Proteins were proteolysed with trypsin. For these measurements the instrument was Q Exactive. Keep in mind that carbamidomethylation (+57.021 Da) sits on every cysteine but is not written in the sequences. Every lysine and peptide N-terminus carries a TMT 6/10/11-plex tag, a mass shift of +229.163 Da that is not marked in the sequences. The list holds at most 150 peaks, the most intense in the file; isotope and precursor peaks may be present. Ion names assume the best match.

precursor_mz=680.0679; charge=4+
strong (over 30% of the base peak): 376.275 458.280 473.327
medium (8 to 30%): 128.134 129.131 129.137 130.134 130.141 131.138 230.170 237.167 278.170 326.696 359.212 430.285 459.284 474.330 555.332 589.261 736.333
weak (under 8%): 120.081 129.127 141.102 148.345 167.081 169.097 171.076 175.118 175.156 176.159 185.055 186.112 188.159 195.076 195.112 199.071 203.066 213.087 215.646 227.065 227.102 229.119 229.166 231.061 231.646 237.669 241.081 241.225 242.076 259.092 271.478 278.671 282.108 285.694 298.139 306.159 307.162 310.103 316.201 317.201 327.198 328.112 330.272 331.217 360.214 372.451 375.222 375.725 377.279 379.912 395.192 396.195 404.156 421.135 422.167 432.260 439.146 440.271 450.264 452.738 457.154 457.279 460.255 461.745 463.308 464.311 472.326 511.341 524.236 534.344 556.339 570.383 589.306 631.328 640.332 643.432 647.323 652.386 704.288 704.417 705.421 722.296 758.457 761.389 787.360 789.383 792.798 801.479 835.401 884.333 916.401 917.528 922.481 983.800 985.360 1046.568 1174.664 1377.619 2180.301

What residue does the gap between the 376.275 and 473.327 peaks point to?
A gap of 97.052 fits proline (P), residue mass 97.053.

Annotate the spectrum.
376.275	y1
473.327	y2
237.167	y2++
643.432	y4
758.457	y5
359.212	b1
458.280	b2
555.332	b3
652.386	b4
917.528	b7
1046.568	b8
787.360	y12-H3PO4++
440.271	b2-H2O
331.217	a1
430.285	a2
141.102	PA-CO internal
169.097	PA internal
195.112	PP internal
203.066	DD-CO internal
231.061	DD internal
241.081	EE-H2O internal
259.092	EE internal
298.139	PAE internal
395.192	PPAE internal
460.255	PPPPA internal
524.236	PPAEE internal
230.170	tag ion
128.134	reporter
129.127	reporter
129.131	reporter
129.137	reporter
130.134	reporter
130.141	reporter
131.138	reporter
237.669	y2++ isotope
360.214	b1 isotope
377.279	y1 isotope
459.284	b2 isotope
474.330	y2 isotope
556.339	b3 isotope

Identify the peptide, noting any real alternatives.
EVPPPPAEES(ph)EEEDDDGLPK
Confidence in the match: 99%

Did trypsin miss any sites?
None present.

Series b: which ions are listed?
b1, b2, b3, b4, b7 and b8.

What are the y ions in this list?
y1, y2, y4 and y5.